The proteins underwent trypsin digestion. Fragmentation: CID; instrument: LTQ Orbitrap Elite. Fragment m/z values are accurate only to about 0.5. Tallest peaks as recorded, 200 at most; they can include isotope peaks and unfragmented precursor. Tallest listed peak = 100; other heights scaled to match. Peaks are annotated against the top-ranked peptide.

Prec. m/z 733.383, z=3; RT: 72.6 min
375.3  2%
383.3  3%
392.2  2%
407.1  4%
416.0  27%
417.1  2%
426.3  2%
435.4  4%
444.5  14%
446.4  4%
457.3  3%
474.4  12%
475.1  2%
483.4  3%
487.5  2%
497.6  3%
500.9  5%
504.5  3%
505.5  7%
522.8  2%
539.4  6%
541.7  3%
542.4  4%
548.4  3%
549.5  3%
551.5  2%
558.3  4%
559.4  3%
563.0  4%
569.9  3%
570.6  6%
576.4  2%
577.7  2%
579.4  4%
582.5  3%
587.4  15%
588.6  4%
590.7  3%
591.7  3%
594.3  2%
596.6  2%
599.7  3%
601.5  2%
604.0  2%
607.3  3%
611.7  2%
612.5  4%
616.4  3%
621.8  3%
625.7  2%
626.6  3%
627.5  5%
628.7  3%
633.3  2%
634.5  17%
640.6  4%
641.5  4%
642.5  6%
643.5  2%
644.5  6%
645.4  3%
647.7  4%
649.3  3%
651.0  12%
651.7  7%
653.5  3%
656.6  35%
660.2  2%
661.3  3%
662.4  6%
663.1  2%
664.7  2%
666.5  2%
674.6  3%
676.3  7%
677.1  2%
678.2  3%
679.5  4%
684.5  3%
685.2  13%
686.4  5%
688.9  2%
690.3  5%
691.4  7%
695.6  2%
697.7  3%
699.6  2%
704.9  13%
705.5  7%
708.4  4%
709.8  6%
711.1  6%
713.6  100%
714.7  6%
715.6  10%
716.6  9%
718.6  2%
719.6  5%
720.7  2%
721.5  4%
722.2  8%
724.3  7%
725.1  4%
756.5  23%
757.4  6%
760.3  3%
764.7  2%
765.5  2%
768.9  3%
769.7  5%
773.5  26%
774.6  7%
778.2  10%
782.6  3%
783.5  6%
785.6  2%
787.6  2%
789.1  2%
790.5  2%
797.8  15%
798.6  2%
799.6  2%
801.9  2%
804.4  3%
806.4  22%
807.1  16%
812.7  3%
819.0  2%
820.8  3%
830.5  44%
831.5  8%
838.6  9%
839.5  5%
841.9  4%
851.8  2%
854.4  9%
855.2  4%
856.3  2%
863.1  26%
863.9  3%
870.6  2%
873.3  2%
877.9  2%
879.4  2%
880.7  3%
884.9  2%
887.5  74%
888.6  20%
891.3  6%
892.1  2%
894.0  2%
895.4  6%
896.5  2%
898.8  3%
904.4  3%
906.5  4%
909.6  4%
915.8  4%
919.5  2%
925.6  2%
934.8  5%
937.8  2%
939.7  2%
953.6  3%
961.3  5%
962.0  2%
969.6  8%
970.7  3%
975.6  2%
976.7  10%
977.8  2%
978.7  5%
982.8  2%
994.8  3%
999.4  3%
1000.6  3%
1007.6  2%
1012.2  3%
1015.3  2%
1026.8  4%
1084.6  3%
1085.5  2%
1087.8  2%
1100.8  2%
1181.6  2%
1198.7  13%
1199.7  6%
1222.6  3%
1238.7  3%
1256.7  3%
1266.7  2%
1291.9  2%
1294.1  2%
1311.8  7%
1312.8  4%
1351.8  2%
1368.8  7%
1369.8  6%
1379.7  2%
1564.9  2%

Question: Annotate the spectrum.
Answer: 634.5 y5+; 830.5 y7+; 416.0 y7++; 887.5 y8+; 444.5 y8++; 1000.6 y9+; 713.6 y13++; 778.2 y14++; 806.4 y15++; 863.1 y16++; 375.3 b3+; 474.4 b4+; 587.4 b5+; 644.5 b6+; 773.5 b7+; 969.6 b9+; 1084.6 b10+; 1198.7 b11+; 1311.8 b12+; 656.6 b12++; 1368.8 b13+; 685.2 b13++; 1564.9 b15+; 756.5 b7-NH3+; 838.6 b16-H2O++; 588.6 b5+ isotope; 645.4 b6+ isotope; 757.4 b7-NH3+ isotope; 774.6 b7+ isotope; 831.5 y7+ isotope; 888.6 y8+ isotope; 970.7 b9+ isotope; 1085.5 b10+ isotope; 1199.7 b11+ isotope; 1312.8 b12+ isotope; 1369.8 b13+ isotope

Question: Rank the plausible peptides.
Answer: IFNVLGEPVDNLGPVETEQK
Chance of being right: 0.99

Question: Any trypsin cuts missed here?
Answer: Missed sites: 0.

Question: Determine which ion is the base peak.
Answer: m/z 713.6: y13++, the last 13 residues (PVDNLGPVETEQK), charge 2+.

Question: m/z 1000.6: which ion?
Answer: m/z: 1000.6 | Ion: y9+ | Description: the last 9 residues (LGPVETEQK), charge 1+